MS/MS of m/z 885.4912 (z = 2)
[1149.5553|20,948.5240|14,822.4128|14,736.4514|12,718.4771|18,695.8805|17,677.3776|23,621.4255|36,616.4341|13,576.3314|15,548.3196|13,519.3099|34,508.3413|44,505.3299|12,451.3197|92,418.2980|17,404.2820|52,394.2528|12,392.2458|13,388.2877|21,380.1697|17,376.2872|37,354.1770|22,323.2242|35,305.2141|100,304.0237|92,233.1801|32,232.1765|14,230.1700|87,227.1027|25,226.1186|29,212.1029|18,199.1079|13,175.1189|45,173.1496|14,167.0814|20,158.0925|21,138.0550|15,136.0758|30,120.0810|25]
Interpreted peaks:
451.3197	y1
508.3413	y2
621.4255	y3
736.4514	y4
404.2820	b1
519.3099	b2
576.3314	b3
677.3776	b4
1149.5553	b8
376.2872	a1
305.2141	cleaved tag
Top hit: (+304.21)-VDGTVEEDLGK(+304.21)
Conf.: confident, 99%
Mods: a TMTpro tag on the N-terminus and a TMTpro tag on K11; Matched intensity: 39%

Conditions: The material is from Rattus norvegicus. Sample details: strain: Wistar (RjHan:WI), male; material: liver; fraction: 2. Enzyme used for proteolysis: trypsin. Spectra were acquired by HCD fragmentation; the instrument was Q Exactive HF.